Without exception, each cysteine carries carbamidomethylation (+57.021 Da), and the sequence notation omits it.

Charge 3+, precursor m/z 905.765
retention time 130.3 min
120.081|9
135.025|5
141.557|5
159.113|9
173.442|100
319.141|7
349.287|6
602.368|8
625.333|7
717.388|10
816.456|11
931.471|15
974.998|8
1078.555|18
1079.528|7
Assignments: imm. F 120.081 | y5 602.368 | y6 717.388 | y7 816.456 | y8 931.471 | y9 1078.555
Candidates:
  EGLMNLETNNYNMLFDVDGELRK (possible)

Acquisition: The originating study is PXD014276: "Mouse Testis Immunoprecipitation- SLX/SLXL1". The sample was taken from Mus musculus. Immunoprecipitation of SLX/SLXL1 from mouse testis lysate followed by mass spectrometry. Testes from wild type, Slx knockout, Slxl1 knockout and double knockout males were compared to identify interacting proteins. Testis lysate IP with SLX/SLXL1 antibody on protein A Dynabeads, on-bead trypsin digestion, C18 desalting, nano LC (C18 50 cm, 180 min gradient), Orbitrap Fusion, data-dependent CID. Sample details: material: testis lysate; treatment: SLX/SLXL1 antibody immunoprecipitation. Cleaved with trypsin. The data were collected using HCD fragmentation.